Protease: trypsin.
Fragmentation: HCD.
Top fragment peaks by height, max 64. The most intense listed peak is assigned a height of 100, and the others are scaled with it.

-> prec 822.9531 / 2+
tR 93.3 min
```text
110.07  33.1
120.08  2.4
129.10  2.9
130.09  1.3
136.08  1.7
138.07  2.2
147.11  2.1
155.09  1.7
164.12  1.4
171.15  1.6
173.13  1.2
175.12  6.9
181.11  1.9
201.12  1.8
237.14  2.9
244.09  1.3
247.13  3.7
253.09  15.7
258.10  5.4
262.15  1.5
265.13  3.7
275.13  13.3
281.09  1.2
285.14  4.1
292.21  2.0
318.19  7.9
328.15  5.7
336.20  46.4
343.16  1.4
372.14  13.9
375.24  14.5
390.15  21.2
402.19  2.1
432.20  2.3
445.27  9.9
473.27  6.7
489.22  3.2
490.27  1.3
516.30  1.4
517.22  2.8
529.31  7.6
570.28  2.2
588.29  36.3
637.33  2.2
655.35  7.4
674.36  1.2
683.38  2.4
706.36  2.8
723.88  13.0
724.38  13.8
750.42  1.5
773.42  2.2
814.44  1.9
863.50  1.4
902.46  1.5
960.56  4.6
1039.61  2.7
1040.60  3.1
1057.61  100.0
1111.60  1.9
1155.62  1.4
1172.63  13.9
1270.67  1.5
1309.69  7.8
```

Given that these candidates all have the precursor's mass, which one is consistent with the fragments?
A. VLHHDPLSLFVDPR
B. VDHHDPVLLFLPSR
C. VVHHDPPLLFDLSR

It is C, VVHHDPPLLFDLSR.

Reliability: very strong
Peak annotations: 175.12 y1; 262.15 y2; 375.24 y3; 490.27 y4; 637.33 y5; 750.42 y6; 863.50 y7; 960.56 y8; 1057.61 y9; 529.31 y9 2+; 1172.63 y10; 1309.69 y11; 655.35 y11 2+; 723.88 y12 2+; 773.42 y13 2+; 336.20 b3; 473.27 b4; 588.29 b5; 1270.67 b11; 318.19 b3-H2O; 570.28 b5-H2O; 171.15 a2; 445.27 a4; 814.44 precursor-NH3 2+; 173.13 int LS-CO; 201.12 int LS; 237.14 int VH; 247.13 int HH-CO; 253.09 int HD; 275.13 int HH; 390.15 int HHD; 489.22 int VHHD; 683.38 int PPLLFD; 110.07 H immonium; 120.08 F immonium; 724.38 y12 2+ isotope